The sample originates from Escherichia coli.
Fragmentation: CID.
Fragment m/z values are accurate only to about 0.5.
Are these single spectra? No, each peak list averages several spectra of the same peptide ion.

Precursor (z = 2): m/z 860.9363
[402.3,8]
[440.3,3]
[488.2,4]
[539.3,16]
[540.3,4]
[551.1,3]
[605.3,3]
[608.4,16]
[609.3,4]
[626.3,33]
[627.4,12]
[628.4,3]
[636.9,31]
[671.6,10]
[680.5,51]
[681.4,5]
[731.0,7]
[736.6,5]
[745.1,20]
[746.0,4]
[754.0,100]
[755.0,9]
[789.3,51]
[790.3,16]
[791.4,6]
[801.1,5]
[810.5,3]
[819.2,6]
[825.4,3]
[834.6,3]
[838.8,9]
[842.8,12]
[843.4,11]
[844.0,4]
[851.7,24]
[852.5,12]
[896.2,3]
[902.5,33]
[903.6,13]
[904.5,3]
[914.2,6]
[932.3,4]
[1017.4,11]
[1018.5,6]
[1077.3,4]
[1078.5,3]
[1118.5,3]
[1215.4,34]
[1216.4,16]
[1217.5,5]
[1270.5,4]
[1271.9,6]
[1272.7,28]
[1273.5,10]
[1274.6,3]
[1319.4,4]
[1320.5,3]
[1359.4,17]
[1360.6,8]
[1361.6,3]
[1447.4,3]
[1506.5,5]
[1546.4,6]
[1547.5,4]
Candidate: TLFSGPTDIYSHQVR, probability 0.99
Mods: none
Chemical formula: C77H117N21O24
Calculated mass: 1719.8580 Da
Bonds covered: 12 of 14
Species: Escherichia coli
Peak assignments:
- 402.3: y3
- 488.2: b5-H2O
- 539.3: y4
- 540.3: y4 M+1
- 608.4: y10++ or y5-H2O
- 626.3: y5
- 627.4: y5 M+1
- 636.9: y11++
- 680.5: y12++
- 745.1: y13-H2O++
- 754.0: y13++
- 789.3: y6
- 790.3: y6 M+1
- 810.5: y14++
- 819.2: b8
- 851.7: precursor-H2O++
- 902.5: y7
- 903.6: y7 M+1
- 932.3: b9
- 1017.4: y8
- 1018.5: y8 M+1
- 1118.5: y9
- 1215.4: y10
- 1216.4: y10 M+1
- 1272.7: y11
- 1273.5: y11 M+1
- 1319.4: b12
- 1320.5: b12 M+1
- 1359.4: y12
- 1360.6: y12 M+1